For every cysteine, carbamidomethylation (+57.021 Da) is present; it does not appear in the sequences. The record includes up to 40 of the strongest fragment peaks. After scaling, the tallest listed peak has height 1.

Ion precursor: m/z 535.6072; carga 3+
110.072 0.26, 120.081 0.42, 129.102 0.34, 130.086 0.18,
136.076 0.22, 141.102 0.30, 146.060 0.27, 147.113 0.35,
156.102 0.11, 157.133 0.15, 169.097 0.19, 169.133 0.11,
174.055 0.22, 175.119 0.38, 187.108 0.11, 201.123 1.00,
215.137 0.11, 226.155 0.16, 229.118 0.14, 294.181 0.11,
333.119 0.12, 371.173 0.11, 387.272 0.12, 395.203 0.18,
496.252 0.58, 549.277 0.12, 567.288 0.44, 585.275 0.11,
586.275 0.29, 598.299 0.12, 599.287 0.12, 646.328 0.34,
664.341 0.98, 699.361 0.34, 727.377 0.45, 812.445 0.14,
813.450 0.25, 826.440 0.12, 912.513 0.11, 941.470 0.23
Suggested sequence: KPSWLDVDPATYGR
Reliability: 99%
PTMs: none; Error: +0.2 ppm; Explained intensity: 57%; Bond coverage: 8 of 13; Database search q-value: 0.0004; Measured neutral mass: 1603.800 Da; Order not fixed by the main ion series: K1-P2, S3-D6, Y12-G13
Fragment matches:
- 201.123: internal LD-CO
- 664.341: y6
- 496.252: y4
- 727.377: b6
- 567.288: y5
- 175.119: y1
- 646.328: y6-H2O
- 141.102: internal PA-CO
- 941.470: b8
- 136.076: imm Y
- 169.097: internal PA
- 395.203: y3
- 226.155: b2
- 229.118: internal LD
- 549.277: y5-H2O
- 826.440: b7
- 371.173: internal PSW

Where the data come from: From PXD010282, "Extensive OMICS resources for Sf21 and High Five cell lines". Species in the dataset: Spodoptera frugiperda and Trichoplusia ni. Sample conditions: strain: Sf21; material: cells; extract: tryptic peptides, high pH reversed-phase prefractionated; method: MaxQuant Andromeda peak list, HCD FTMS. Digestion protease: trypsin. These are deconvoluted peaks, so an ion of higher charge, the precursor included, can appear at its 1+ m/z.